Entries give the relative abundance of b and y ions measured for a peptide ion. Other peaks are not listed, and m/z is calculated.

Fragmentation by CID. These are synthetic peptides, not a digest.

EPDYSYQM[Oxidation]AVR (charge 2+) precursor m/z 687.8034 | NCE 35
[870.4138, 100] (y7)
[783.3818, 68] (y6)
[620.3185, 65] (y5)
[492.2599, 41] (y4)
[574.7557, 40] (y9^2)
[345.2245, 20] (y3)
[517.2422, 14] (y8^2)
[274.1874, 13] (y2)
[1033.4772, 4] (y8)
[1148.5040, 3] (y9)
[1200.4878, 3] (b10)
[505.1929, 2] (b4)
[755.2883, 1] (b6)

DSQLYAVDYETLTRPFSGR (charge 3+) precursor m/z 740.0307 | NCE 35
[887.9416, 100] (y15^2)
[806.4099, 64] (y14^2)
[944.4836, 42] (y16^2)
[770.8914, 29] (y13^2)
[721.3572, 20] (y12^2)
[444.2089, 9] (b4)
[607.2722, 9] (b5)
[563.2936, 8] (y5)
[678.3093, 6] (b6)
[331.1248, 5] (b3)
[1008.5129, 5] (y17^2)
[663.8437, 4] (y11^2)
[777.3777, 3] (b7)
[410.7249, 2] (y7^2)
[582.3120, 2] (y10^2)
[820.4424, 2] (y7)
[828.3992, 2] (b14^2)
[360.2010, 1] (y6^2)
[467.2669, 1] (y8^2)
[517.7907, 1] (y9^2)

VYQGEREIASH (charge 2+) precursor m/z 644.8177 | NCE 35
[1133.5586, 100] (b10)
[1046.5265, 69] (b9)
[975.4894, 52] (b8)
[513.7518, 44] (y9^2)
[898.4377, 42] (y8)
[595.2834, 29] (y10^2)
[243.1088, 27] (y2)
[314.1459, 25] (y3)
[862.4053, 22] (b7)
[1026.4963, 16] (y9)
[712.3737, 14] (y6)
[427.2299, 13] (y4)
[733.3628, 9] (b6)
[263.1390, 8] (b2)
[391.1976, 7] (b3)
[556.2725, 4] (y5)
[577.2617, 4] (b5)
[449.7225, 3] (y8^2)
[488.2484, 3] (b8^2)
[567.2829, 3] (b10^2)
[841.4163, 3] (y7)
[448.2191, 2] (b4)
[1189.5596, 1] (y10)

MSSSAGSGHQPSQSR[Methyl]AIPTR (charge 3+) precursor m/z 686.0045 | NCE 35
[796.9162, 100] (y15^2)
[563.8200, 70] (y10^2)
[621.7620, 39] (b13^2)
[919.4668, 39] (y18^2)
[724.8895, 38] (y13^2)
[832.4348, 38] (y16^2)
[627.8493, 34] (y11^2)
[875.9508, 20] (y17^2)
[962.9828, 20] (y19^2)
[768.4055, 15] (y14^2)
[930.3734, 15] (b10)
[696.3787, 11] (y12^2)
[802.3148, 8] (b9)
[665.2559, 7] (b8)
[941.4472, 5] (b19^2)
[373.2194, 3] (y3)
[464.1810, 3] (b5)
[471.7776, 3] (y8^2)
[514.2167, 3] (b11^2)
[515.2936, 3] (y9^2)
[557.3406, 3] (y5)
[608.2344, 3] (b7)
[842.3970, 3] (b17^2)
[219.0798, 2] (b2)
[243.6554, 2] (y4^2)
[306.1118, 1] (b3)
[393.1439, 1] (b4)
[785.8550, 1] (b16^2)
[942.5479, 1] (y8)

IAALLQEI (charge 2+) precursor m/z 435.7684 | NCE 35
[686.4083, 100] (y6)
[739.4349, 84] (b7)
[502.2871, 44] (y4)
[185.1284, 39] (b2)
[369.2496, 39] (b4)
[615.3712, 39] (y5)
[256.1656, 28] (b3)
[610.3923, 25] (b6)
[132.1019, 16] (y1)
[261.1445, 7] (y2)
[757.4454, 6] (y7)
[389.2031, 4] (y3)

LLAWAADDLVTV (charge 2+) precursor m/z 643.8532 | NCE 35
[1068.5724, 100] (b10)
[626.3661, 61] (b6)
[219.1339, 28] (y2)
[803.4146, 18] (y8)
[484.2918, 12] (b4)
[555.3289, 11] (b5)
[1169.6201, 11] (b11)
[969.5040, 9] (b9)
[661.3403, 8] (y6)
[732.3774, 8] (y7)
[741.3930, 7] (b7)
[989.4938, 7] (y9)
[298.2125, 3] (b3)
[318.2024, 3] (y3)
[856.4199, 3] (b8)
[227.1754, 2] (b2)
[431.2864, 2] (y4)
[546.3134, 2] (y5)
[1060.5310, 2] (y10)

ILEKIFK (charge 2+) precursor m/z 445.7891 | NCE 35
[664.4028, 100] (y5)
[777.4869, 30] (y6)
[389.2471, 21] (y6^2)
[227.1754, 18] (b2)
[535.3602, 12] (y4)
[744.4655, 10] (b6)
[294.1812, 6] (y2)
[407.2653, 6] (y3)
[597.3970, 5] (b5)
[147.1128, 3] (y1)
[484.3130, 3] (b4)
[356.2180, 2] (b3)

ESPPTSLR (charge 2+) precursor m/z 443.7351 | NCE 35
[335.6978, 100] (y6^2)
[375.2350, 9] (y3)
[573.3355, 9] (y5)
[476.2827, 6] (y4)
[670.3882, 6] (y6)
[175.1190, 5] (y1)
[288.2030, 5] (y2)
[217.0819, 1] (b2)

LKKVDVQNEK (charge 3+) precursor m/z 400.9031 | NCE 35
[544.3090, 100] (y9^2)
[480.2614, 76] (y8^2)
[292.6920, 42] (b5^2)
[617.3253, 35] (y5)
[518.2569, 34] (y4)
[390.1983, 33] (y3)
[527.7982, 21] (b9^2)
[342.2262, 18] (b6^2)
[463.2769, 15] (b8^2)
[831.4207, 12] (y7)
[309.1663, 11] (y5^2)
[147.1128, 10] (y1)
[469.3497, 10] (b4)
[584.3766, 10] (b5)
[732.3522, 10] (y6)
[242.1863, 9] (b2)
[259.6321, 5] (y4^2)
[370.2813, 5] (b3)
[959.5156, 4] (y8)
[235.1785, 3] (b4^2)
[276.1554, 3] (y2)
[366.6798, 3] (y6^2)
[416.2140, 3] (y7^2)
[683.4450, 3] (b6)
[185.6443, 2] (b3^2)
[406.2554, 2] (b7^2)
[811.5036, 2] (b7)

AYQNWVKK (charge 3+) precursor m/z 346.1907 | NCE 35
[401.7321, 100] (y6^2)
[483.2638, 27] (y7^2)
[235.1077, 15] (b2)
[337.7029, 9] (y5^2)
[147.1128, 3] (y1)
[275.2078, 1] (y2)
[374.2762, 1] (y3)

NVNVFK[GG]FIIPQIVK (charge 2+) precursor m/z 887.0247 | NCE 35
[584.3766, 100] (y5)
[1189.6729, 54] (b9)
[957.6132, 41] (y8)
[697.4607, 39] (y6)
[1346.8195, 26] (y10)
[830.0032, 21] (y13^2)
[810.5447, 20] (y7)
[1076.5887, 19] (b8)
[1199.7511, 19] (y9)
[780.4691, 13] (y12^2)
[816.4363, 10] (b6)
[427.2299, 9] (b4)
[673.9134, 7] (y10^2)
[963.5047, 7] (b7)
[574.2984, 6] (b5)
[328.1616, 5] (b3)
[1445.8879, 5] (y11)
[723.4476, 4] (y11^2)
[764.4377, 4] (b12^2)
[1527.8682, 4] (b12)
[359.2653, 3] (y3)
[1559.9308, 3] (y12)
[1626.9366, 3] (b13)
[487.3239, 2] (y4)
[1414.7842, 2] (b11)
[600.3792, 1] (y9^2)